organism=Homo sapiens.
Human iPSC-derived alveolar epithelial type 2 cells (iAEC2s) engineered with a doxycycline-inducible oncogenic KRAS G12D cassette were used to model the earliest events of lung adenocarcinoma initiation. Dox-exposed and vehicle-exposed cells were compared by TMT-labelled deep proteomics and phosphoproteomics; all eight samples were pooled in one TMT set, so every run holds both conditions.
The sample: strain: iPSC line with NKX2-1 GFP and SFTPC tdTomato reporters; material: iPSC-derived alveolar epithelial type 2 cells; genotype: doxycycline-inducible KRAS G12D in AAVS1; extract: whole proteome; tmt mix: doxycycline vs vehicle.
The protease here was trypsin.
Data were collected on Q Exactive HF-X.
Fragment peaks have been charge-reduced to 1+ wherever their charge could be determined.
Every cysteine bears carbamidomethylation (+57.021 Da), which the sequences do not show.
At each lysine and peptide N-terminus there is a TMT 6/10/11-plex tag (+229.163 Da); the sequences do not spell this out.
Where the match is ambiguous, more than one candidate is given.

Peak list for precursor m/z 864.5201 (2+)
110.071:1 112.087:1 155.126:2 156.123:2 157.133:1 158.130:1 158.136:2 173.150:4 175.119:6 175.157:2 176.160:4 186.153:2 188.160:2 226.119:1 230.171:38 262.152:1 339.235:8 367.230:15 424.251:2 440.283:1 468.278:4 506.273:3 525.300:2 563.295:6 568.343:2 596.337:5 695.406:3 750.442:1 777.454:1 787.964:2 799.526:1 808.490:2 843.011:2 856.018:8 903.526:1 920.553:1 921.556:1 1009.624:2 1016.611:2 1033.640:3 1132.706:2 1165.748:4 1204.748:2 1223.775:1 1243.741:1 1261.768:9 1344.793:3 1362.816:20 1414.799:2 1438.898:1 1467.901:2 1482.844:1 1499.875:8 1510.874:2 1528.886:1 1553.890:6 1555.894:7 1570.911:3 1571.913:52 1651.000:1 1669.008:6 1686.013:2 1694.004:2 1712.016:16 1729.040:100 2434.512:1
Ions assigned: H immonium = 110.071, R-NH3 immonium = 112.087, y1 = 175.119, whole tag = 230.171, y2 = 262.152, a1 = 339.235, b1 = 367.230, a2 = 440.283, b2 = 468.278, y4 = 506.273, b3 = 525.300, y5 = 563.295, a4 = 568.343, b4 = 596.337, b5 = 695.406, b6 = 808.490, y6-NH3 = 903.526, y6 = 920.553, y7-NH3 = 1016.611, y7 = 1033.640, y8 = 1132.706, b7 = 1165.748, y10-NH3 = 1243.741, y11-NH3 = 1344.793
Putative peptide: HTGAVLKGPFSR (99%)
Mods: only the fixed ones
Error: +0.5 ppm
Explained intensity: 28%
Cleavages seen: 10 of 11
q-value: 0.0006
Organism: Homo sapiens
Measured neutral mass: 1727.026 Da
Order not shown by the fragments: P9-F10